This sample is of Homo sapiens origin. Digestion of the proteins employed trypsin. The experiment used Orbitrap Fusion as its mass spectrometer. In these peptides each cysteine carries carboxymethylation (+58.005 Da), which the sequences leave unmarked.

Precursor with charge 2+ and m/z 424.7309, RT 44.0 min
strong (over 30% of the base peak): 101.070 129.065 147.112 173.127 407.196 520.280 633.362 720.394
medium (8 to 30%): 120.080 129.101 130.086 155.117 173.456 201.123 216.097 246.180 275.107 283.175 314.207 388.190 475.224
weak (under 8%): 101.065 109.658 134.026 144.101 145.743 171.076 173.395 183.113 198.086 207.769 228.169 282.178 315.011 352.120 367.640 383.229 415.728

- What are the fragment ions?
  147.112 → y(1)+
246.180 → y(2)+
407.196 → y(3)+
520.280 → y(4)+
633.362 → y(5)+
720.394 → y(6)+
129.065 → b(2)+
216.097 → b(3)+
129.101 → y(1)-H2O+
130.086 → y(1)-NH3+
228.169 → y(2)-H2O+
198.086 → b(3)-H2O+
101.070 → a(2)+
415.728 → parent-H2O++
173.127 → internal SL-CO
183.113 → internal SL-H2O
201.123 → internal SL
275.107 → internal LC
314.207 → internal SLL
388.190 → internal LLC
475.224 → internal SLLC

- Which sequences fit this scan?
  GASLLCVK
Match probability: 99%

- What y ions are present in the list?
  y1, y2, y3, y4, y5 and y6.